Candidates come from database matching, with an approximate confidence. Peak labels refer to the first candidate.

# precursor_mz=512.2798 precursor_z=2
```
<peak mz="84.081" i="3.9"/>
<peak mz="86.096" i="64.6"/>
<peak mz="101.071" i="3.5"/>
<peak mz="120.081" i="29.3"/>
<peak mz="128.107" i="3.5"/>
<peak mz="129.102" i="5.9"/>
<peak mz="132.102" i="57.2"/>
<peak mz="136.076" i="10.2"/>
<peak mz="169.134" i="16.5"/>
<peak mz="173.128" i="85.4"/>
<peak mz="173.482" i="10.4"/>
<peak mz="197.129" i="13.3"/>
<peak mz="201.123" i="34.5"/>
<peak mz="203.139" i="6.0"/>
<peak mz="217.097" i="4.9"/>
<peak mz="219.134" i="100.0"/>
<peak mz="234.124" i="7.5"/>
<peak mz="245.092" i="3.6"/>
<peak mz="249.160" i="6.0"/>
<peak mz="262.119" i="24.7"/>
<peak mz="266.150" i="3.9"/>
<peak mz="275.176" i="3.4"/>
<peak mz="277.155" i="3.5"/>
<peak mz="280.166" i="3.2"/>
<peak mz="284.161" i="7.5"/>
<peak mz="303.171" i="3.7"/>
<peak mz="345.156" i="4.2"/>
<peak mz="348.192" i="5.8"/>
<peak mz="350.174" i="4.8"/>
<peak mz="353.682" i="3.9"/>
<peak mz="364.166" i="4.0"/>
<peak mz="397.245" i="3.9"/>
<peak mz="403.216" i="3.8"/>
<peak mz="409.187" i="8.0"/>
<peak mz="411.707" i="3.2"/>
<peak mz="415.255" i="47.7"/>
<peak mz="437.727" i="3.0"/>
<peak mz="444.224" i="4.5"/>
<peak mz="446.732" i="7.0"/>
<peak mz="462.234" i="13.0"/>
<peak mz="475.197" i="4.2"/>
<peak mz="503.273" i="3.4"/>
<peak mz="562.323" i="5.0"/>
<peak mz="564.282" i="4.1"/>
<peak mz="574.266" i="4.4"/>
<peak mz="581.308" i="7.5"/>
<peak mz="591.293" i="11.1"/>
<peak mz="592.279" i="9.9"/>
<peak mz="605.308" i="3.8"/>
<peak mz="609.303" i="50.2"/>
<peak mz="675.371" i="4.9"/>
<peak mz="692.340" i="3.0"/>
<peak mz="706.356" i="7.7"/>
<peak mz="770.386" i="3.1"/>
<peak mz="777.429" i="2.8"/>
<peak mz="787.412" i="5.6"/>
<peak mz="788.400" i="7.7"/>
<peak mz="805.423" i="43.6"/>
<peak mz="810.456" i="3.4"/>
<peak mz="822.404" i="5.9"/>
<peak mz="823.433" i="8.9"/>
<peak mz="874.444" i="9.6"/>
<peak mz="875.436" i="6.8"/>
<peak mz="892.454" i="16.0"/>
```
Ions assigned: 132.102 [y1], 219.134 [y2], 415.255 [y4], 562.323 [y5], 823.433 [y7], 201.123 [b2], 348.192 [b3], 462.234 [b4], 609.303 [b5], 706.356 [b6], 805.423 [b7], 892.454 [b8], 397.245 [y4-H2O], 444.224 [b4-H2O], 591.293 [b5-H2O], 592.279 [b5-NH3], 787.412 [b7-H2O], 788.400 [b7-NH3], 874.444 [b8-H2O], 875.436 [b8-NH3], 173.128 [a2], 581.308 [a5], 777.429 [a7], 503.273 [p-H2O²⁺], 169.134 [internal-PV-CO], 197.129 [internal-PV], 234.124 [internal-FN-CO], 262.119 [internal-FN], 266.150 [internal-PVS-H2O], 284.161 [internal-PVS], 409.187 [internal-FNF], 86.096 [immonium L/I], 120.081 [immonium F]
Hits:
  TVFNFPVSI: almost certain
Calculated mass: 1022.5437 Da
Mass error: +1.3 ppm
Order not shown by the fragments: T1-V2

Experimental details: Source species: Homo sapiens. Experimental condition: run type: fraction series; strain: SK-N-MC expressing HLA-A*02:01; material: cells; health: Ewing sarcoma; treatment: interferon gamma; dose: 100 IU/mL; time: 24 h; extract: HLA class I peptides (bb7.2 immunoprecipitation); fraction: 7. Undigested sample; no protease applied. Fragmentation by HCD; spectra measured on Orbitrap Fusion.